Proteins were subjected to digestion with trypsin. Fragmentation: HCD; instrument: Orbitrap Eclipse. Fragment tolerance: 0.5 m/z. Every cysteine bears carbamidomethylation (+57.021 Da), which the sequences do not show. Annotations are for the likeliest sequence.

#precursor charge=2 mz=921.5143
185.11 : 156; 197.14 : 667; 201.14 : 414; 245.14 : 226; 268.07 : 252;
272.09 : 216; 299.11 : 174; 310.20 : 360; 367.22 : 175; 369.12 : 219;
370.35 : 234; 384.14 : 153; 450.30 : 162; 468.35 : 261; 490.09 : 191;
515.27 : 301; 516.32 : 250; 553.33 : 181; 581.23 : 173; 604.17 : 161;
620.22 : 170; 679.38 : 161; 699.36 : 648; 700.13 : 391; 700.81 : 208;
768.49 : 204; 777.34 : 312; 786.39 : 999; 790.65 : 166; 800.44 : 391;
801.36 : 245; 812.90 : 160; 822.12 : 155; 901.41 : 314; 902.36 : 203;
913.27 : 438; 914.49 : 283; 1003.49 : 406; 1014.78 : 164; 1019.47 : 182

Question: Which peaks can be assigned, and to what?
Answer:
* 201.14 = b2
* 272.09 = b3
* 369.12 = b4
* 450.30 = b5-H2O
* 468.35 = b5
* 515.27 = y5
* 553.33 = a6
* 581.23 = b6
* 699.36 = y7
* 786.39 = y16 2+
* 800.44 = y8
* 801.36 = y8 isotope
* 901.41 = y9
* 902.36 = y9 isotope
* 913.27 = prec-NH3 2+

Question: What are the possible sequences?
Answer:
- SLAPVLGTTTTTPSPSAIK, 99%

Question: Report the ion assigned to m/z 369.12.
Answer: m/z 369.12 corresponds to b4, i.e. the first 4 residues (SLAP), charge 1+.

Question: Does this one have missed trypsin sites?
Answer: None present.

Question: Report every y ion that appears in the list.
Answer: y5, y7, y8, y9 and y16.

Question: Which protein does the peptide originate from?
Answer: Papillary Renal Cell carcinoma (Translocation-associated) (Prcc, Q9EQC8), residues 228 to 246.